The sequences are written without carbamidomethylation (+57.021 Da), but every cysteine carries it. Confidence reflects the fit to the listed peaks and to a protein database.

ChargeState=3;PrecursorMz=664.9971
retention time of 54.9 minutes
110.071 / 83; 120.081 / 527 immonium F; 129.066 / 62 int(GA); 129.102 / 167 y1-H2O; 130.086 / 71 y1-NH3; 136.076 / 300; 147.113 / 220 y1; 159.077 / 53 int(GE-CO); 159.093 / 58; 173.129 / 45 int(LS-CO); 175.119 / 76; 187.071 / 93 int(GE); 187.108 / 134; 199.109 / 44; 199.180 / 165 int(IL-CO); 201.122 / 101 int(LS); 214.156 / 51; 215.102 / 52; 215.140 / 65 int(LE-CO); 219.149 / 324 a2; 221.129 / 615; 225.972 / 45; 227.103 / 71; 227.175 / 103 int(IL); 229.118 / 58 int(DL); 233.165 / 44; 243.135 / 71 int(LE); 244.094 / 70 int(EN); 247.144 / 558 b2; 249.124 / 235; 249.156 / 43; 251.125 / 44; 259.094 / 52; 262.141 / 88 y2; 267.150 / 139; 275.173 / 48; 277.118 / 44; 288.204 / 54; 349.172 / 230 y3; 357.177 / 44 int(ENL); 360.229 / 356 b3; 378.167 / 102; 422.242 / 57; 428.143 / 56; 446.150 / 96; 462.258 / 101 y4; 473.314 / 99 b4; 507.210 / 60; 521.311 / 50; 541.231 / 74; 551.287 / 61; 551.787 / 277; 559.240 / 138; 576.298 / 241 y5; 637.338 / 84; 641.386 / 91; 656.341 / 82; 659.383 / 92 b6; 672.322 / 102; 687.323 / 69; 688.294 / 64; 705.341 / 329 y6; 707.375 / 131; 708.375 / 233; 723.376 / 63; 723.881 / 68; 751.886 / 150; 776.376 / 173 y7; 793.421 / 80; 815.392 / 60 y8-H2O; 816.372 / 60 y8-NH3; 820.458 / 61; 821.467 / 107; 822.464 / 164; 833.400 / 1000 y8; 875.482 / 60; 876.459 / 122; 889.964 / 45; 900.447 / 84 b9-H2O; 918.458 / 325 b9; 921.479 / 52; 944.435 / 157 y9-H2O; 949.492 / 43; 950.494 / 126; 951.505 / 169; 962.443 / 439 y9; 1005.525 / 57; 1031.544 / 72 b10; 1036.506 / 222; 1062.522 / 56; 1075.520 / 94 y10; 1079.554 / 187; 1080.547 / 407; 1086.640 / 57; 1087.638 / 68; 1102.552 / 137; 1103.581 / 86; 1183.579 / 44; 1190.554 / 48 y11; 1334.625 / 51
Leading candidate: VFILGEGSDLEGAENLSDK
Match confidence: 99%
Modified residues: none
Calculated mass: 1991.9688 Da
Intensity explained: 50%
Cleavages seen: 15 of 18
Neutral mass: 1991.969 Da
Residues whose order the peaks leave open: V1-F2, G5-E6, G7-S8
Probable co-eluting peptide: TFEEIADVFQK/2 at m/z 663.83, with 249.124 [b2] | 275.173 [y2] | 378.167 [b3] | 422.242 [y3] | 507.210 [b4] | 521.311 [y4] | 707.375 [y6] | 820.458 [y7]

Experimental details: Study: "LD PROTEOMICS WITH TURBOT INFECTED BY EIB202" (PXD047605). Sample organism: Scophthalmus maximus. Recorded for this sample: material: liver lipid droplets; time: 48 hours post-injection; treatment: PBS injection (control). Digestion: trypsin. The instrument was Q Exactive HF, and the fragmentation method was HCD.